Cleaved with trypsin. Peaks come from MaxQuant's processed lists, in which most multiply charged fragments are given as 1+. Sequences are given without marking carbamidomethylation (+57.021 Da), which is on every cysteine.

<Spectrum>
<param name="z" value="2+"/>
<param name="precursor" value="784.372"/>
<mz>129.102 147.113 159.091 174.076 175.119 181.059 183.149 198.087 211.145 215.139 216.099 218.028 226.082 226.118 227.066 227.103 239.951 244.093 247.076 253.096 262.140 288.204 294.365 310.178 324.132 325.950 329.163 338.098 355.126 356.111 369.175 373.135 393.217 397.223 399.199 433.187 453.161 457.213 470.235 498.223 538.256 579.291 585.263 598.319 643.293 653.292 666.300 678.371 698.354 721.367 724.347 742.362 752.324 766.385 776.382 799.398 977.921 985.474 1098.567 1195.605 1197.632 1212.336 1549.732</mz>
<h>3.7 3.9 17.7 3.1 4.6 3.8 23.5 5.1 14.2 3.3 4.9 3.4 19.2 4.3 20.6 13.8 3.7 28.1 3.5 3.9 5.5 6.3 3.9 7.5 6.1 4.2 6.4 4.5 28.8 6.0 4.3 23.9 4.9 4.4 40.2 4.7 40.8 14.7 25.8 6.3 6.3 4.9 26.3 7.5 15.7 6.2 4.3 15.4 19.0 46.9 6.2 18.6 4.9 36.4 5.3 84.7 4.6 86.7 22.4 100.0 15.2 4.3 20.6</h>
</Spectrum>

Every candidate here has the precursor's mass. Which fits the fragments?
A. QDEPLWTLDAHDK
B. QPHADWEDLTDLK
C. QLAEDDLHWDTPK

Chosen: A (QDEPLWTLDAHDK).

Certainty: firm, 99%
Fragment annotation:
129.102,y1-H2O
147.113,y1
159.091,Imm-W
183.149,internal-PL-CO
211.145,internal-PL
215.139,internal-TL
216.099,a2
226.082,b2-H2O
227.066,b2-NH3
227.103,internal-EP
244.093,b2
253.096,internal-HD
262.140,y2
324.132,internal-DAH
355.126,b3-H2O
356.111,b3-NH3
373.135,b3
397.223,internal-PLW
399.199,y3
453.161,b4-NH3
470.235,y4
585.263,y5
698.354,y6
752.324,b6-NH3
799.398,y7
985.474,y8
1098.567,y9
1195.605,y10